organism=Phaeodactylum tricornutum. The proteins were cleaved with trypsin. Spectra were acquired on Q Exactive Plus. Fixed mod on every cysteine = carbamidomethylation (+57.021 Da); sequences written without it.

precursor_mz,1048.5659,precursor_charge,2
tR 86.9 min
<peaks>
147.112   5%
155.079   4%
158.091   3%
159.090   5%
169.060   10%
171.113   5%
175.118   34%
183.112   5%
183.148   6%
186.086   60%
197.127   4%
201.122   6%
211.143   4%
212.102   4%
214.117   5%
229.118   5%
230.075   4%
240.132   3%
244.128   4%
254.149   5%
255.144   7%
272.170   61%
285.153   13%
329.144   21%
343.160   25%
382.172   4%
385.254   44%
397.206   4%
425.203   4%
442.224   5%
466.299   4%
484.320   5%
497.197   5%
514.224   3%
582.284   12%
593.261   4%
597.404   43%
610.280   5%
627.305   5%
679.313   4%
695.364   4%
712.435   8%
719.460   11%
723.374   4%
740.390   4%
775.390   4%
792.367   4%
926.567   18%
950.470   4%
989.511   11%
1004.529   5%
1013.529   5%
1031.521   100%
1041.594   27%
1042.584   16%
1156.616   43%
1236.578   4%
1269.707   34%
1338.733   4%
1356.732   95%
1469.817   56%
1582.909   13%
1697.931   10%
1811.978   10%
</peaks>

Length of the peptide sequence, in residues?
Its length is 19 residues.

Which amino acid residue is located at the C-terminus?
Arginine, R.

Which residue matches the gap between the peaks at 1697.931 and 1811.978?
Observed difference: 114.047. Matching residue: asparagine (N). Residue mass: 114.043.

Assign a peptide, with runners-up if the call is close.
GQVNDLLSLDDTIDLVIPR, probability 99%

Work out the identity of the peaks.
y1 = 175.12, y2 = 272.17, y3 = 385.25, y4 = 484.32, y5 = 597.40, y6 = 712.44, y8 = 926.57, y9 = 1041.59, y10 = 1156.62, y11 = 1269.71, y12 = 1356.73, y13 = 1469.82, y14 = 1582.91, y15 = 1697.93, y16 = 1811.98, b2 = 186.09, b3 = 285.15, b5 = 514.22, b6 = 627.31, b7 = 740.39, y2-NH3 = 255.14, y12-H2O = 1338.73, b2-NH3 = 169.06, b4-NH3 = 382.17, b5-NH3 = 497.20, b6-NH3 = 610.28, b7-NH3 = 723.37, a2 = 158.09, internal LS-H2O = 183.11, internal IP-CO = 183.15, internal LS = 201.12, internal IP = 211.14, internal VN = 214.12, internal DL = 229.12, internal ND = 230.08, internal VND = 329.14, internal NDL = 343.16

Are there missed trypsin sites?
No, none.

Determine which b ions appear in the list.
b2, b3, b5, b6 and b7.